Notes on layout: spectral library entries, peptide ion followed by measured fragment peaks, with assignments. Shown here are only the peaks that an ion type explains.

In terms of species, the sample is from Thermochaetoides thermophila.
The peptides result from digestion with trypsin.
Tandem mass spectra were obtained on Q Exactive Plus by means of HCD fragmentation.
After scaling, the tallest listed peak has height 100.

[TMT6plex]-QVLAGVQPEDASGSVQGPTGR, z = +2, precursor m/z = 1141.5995
175.118	7	y1
230.170	34	tag ion
232.139	6	y2
330.233	16	a1
358.228	79	b1
413.213	3	y4-NH3
429.302	23	a2
430.239	7	y4
457.296	84	b2
470.235	7	y5-NH3
487.261	17	y5
542.384	7	a3
570.381	89	b3
598.295	5	y6-NH3
615.320	8	y6
641.417	69	b4
698.439	64	b5
714.388	6	y7
769.513	21	a6
797.508	66	b6
801.417	5	y8
858.439	10	y9
897.570	8	a7
925.567	96	b7
945.473	12	y10
1016.511	100	y11
1131.538	13	y12
1132.598	16	precursor-H2O(2+)
1133.090	60	precursor-NH3(2+)
1151.665	7	b9
1260.577	4	y13
1266.687	25	b10
1337.727	4	b11
1339.617	3	y14-H2O
1340.612	7	y14-NH3
1357.633	100	y14
1424.746	4	b12
1467.673	8	y15-H2O
1468.661	21	y15-NH3
1485.691	27	y15
1584.767	11	y16
1641.780	39	y17
1712.810	25	y18
1825.905	5	y19
1826.897	7	y19 isotope
Confidence: very strong

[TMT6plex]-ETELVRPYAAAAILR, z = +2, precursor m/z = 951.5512
158.091	2	y1-NH3
175.118	19	y1
230.170	7	tag ion
271.176	1	y2-NH3
288.202	2	y2
331.216	2	a1
359.211	3	b1
545.269	2	int(PYAAAA)
589.303	4	b3
614.397	1	y6
657.403	6	y12(2+)
671.867	2	b10-NH3(2+)
702.387	3	b4
715.894	2	b11(2+)
721.929	2	y13(2+)
751.414	9	b12(2+)
772.448	13	y14(2+)
801.454	4	b5
807.954	10	b13(2+)
864.491	7	b14(2+)
940.528	4	b6-NH3
942.545	13	precursor-H2O(2+)
943.040	100	precursor-NH3(2+)
945.550	12	y9
957.560	4	b6
1084.626	4	y10-NH3
1296.771	3	y12-NH3
1501.804	2	b12
1586.901	2	a13
1614.892	2	b13
1699.989	3	a14
1727.980	6	b14
Confidence: very strong

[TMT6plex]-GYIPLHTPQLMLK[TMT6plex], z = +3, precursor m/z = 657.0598
110.071	60	imm(H)
198.123	4	int(PQ-CO)
226.118	20	int(PQ)
230.170	15	tag ion
239.113	9	int(HT)
339.202	12	int(PQL)
376.275	33	y1
450.254	14	b2
455.770	24	b6(2+)
470.243	5	int(PQLM)
471.287	5	y6-NH3(2+)
479.801	15	y6(2+)
489.359	31	y2
497.288	5	b7-H2O(2+)
506.294	26	b7(2+)
535.343	7	a3
545.815	4	b8-H2O(2+)
563.338	62	b3
589.849	8	y8-H2O(2+)
609.844	5	b9-H2O(2+)
618.853	8	b9(2+)
620.399	43	y3
651.058	48	precursor-H2O(3+)
660.391	9	b4
666.385	4	b10-H2O(2+)
675.392	4	b10(2+)
694.919	4	y10-H2O(2+)
733.484	37	y4
745.480	19	a5
773.475	100	b5
844.518	6	y5-NH3
861.543	11	y5
882.540	8	a6
910.534	17	b6
958.595	78	y6
983.586	4	a7
1011.582	10	b7
1059.642	9	y7
Confidence: very strong

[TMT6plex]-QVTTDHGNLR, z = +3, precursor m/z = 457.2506
110.071	62	imm(H)
158.093	6	y1-NH3
172.072	4	int(GN)
175.119	23	y1
195.088	3	int(HG)
225.098	3	int(DH-CO)
230.170	15	tag ion
253.093	4	int(DH)
271.177	5	y2-NH3
288.203	5	y2
298.667	43	y5(2+)
330.234	8	a1
347.176	3	y6-H2O(2+)
356.180	4	y6(2+)
358.229	53	b1
385.219	4	y3-NH3
402.246	9	y3
406.704	3	y7(2+)
429.303	8	a2
442.243	8	y4-NH3
451.248	18	precursor-H2O(3+)
459.268	100	y4
484.753	4	b7(2+)
532.771	4	b8-H2O(2+)
540.335	10	b3-H2O
541.775	7	b8(2+)
558.345	22	b3
579.300	5	y5-NH3
596.327	52	y5
641.381	5	b4-H2O
659.395	9	b4
711.354	20	y6
756.408	5	b5-H2O
774.421	66	b5
794.388	3	y7-H2O
812.403	14	y7
895.438	3	y8-H2O
913.451	7	y8
1012.519	5	y9
Confidence: very strong